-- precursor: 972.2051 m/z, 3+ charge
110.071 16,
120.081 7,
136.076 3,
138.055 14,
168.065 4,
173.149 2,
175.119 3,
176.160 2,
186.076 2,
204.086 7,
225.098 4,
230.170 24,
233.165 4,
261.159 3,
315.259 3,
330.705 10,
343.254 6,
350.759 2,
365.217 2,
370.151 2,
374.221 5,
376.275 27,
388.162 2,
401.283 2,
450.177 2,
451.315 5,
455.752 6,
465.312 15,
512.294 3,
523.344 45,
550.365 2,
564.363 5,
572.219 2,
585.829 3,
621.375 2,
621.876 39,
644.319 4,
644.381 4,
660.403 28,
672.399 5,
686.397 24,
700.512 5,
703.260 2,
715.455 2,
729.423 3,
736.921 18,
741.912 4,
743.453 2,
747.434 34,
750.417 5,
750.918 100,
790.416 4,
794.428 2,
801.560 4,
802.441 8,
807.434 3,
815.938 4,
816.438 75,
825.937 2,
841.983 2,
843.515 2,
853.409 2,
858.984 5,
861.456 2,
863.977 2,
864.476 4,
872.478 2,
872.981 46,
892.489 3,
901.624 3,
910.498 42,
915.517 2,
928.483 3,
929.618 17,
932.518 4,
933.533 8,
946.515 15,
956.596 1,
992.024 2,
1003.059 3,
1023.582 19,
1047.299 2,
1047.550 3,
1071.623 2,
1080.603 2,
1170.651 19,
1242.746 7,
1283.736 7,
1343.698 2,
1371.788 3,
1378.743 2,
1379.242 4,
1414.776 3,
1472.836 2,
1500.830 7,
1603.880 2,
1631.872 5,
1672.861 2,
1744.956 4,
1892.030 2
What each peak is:
750.918 b9²⁺
816.438 b10²⁺
872.981 b11²⁺
523.344 y2
910.498 y5
621.876 b7²⁺
747.434 y4
660.403 y3
376.275 y1
230.170 intact tag
686.397 b8²⁺
1023.582 y6
1170.651 y7
929.618 b4
110.071 Imm-H
465.312 b4²⁺
946.515 b12²⁺
330.705 y3²⁺
120.081 Imm-F
1242.746 b7
1283.736 y8
1500.830 b9
455.752 y5²⁺
343.254 b1
1631.872 b10
700.512 b2
374.221 y4²⁺
564.363 b6²⁺
233.165 internal LF-CO
225.098 internal SH
801.560 b3
1744.956 b11
741.912 b9-H2O²⁺
864.476 b11-H2O²⁺+i
261.159 internal LF
585.829 y7²⁺
807.434 b10-H2O²⁺
1414.776 y9
901.624 a4
1003.059 b13²⁺
729.423 y4-H2O
512.294 y6²⁺
315.259 a1
136.076 Imm-Y
1371.788 b8
892.489 y5-H2O
572.219 internal PTDEE
388.162 internal YSH
863.977 b11-H2O²⁺
401.283 b3²⁺
1892.030 b12
703.260 internal PTDEEM
1672.861 y11
365.217 y4-H2O²⁺
350.759 b2²⁺
1472.836 a9
1603.880 a10
370.151 internal YSH-H2O
Rank 1: (+229.16)-LK(+229.16)TQPTDEEMLFIYSHFK(+229.16) - very high, 99%
Mods: a TMT 6/10/11-plex tag on the N-terminus, a TMT 6/10/11-plex tag on K2 and a TMT 6/10/11-plex tag on K18; Elemental formula: C127[13C]12H215N26[15N]3O36S; Theoretical neutral mass: 2913.5919 Da; Precursor error: +0.5 ppm; Matched intensity: 83%; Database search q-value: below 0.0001; Protein match: Acyl-CoA-binding protein (Dbi, P31786); Residues: 16-33; Taxon: Mus musculus

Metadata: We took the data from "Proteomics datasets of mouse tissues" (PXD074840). The biological source of the sample is Mus musculus. Enzymatic digestion was performed using trypsin. The fragmentation method was HCD, and the measurements were made on Orbitrap Exploris 240.